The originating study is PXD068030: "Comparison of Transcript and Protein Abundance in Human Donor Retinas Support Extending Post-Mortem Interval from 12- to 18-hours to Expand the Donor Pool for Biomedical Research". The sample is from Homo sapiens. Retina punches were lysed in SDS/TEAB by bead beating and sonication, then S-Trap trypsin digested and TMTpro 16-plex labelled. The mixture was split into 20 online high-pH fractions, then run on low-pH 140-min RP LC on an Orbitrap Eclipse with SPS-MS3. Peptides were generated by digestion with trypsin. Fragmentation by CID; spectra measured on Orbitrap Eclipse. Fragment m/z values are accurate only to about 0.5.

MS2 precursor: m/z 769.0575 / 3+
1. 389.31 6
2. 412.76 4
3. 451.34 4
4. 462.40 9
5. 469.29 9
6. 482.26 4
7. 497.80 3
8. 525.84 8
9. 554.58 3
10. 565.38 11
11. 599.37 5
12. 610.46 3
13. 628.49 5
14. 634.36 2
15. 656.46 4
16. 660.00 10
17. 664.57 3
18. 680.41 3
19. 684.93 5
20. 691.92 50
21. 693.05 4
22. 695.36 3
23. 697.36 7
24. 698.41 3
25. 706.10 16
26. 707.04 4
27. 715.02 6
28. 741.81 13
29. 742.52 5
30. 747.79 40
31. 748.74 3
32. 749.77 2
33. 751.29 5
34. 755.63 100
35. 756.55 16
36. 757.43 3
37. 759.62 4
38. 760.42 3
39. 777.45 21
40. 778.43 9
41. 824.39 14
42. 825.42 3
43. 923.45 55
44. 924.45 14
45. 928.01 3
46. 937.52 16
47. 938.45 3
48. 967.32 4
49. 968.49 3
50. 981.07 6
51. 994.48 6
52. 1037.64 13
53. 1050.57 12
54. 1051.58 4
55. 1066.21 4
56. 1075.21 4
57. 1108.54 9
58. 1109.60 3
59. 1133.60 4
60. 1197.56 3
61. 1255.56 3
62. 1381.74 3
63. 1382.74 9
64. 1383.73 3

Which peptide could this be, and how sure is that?
[TMTpro]-DFQELLM[Oxidation]NAPESQHLGR
Probability: 99%

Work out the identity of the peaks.
* 482.26 = y_4
* 610.46 = y_5
* 697.36 = y_6
* 923.45 = y_8
* 462.40 = y_8^2
* 994.48 = y_9
* 497.80 = y_9^2
* 1108.54 = y_10
* 1255.56 = y_11
* 628.49 = y_11^2
* 684.93 = y_12^2
* 741.81 = y_13^2
* 695.36 = b_3
* 824.39 = b_4
* 937.52 = b_5
* 469.29 = b_5^2
* 1050.57 = b_6
* 525.84 = b_6^2
* 1197.56 = b_7
* 656.46 = b_8^2
* 1382.74 = b_9
* 691.92 = b_9^2
* 981.07 = b_14^2
* 1037.64 = b_15^2
* 1066.21 = b_16^2
* 680.41 = y_6-NH3
* 698.41 = y_6 M+1
* 825.42 = b_4 M+1
* 924.45 = y_8 M+1
* 938.45 = b_5 M+1
* 1051.58 = b_6 M+1
* 1109.60 = y_10 M+1
* 1383.73 = b_9 M+1

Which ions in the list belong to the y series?
y4, y5, y6, y8, y9, y10, y11, y12 and y13.

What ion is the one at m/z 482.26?
The ion observed at m/z 482.26 is y_4. It represents the last 4 residues (HLGR), charge 1+.

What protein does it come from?
Retinal-specific phospholipid-transporting ATPase ABCA4 (ABCA4, P78363), residues 108 to 124.

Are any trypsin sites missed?
None present.